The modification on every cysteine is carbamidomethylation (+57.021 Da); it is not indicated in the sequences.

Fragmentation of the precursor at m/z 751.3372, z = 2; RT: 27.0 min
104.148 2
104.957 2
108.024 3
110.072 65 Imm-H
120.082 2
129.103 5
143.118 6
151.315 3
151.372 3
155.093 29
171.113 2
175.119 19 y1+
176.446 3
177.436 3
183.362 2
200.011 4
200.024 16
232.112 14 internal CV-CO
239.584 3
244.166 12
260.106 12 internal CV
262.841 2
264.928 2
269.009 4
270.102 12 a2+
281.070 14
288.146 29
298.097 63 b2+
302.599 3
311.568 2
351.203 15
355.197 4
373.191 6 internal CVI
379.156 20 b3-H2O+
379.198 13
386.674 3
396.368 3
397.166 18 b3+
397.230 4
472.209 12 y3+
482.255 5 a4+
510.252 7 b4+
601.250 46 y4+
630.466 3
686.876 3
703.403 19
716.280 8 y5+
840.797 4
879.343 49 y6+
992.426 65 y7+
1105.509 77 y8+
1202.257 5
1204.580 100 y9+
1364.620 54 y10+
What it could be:
- HCVIIYDECHR 99%
Modifications: only the fixed ones | Monoisotopic mass: 1500.6602 Da | Mass error: -0.2 ppm | Share of listed intensity explained: 74% | Bonds covered: 9 of 10 | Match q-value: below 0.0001 | Neutral mass: 1500.660 Da | Order not shown by the fragments: C9-H10

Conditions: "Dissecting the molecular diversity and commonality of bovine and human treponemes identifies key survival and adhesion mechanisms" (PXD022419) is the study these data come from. Experimental condition: organism: Treponema phagedenis; material: cell pellet. Proteolysis: trypsin. The spectra were recorded on Q Exactive.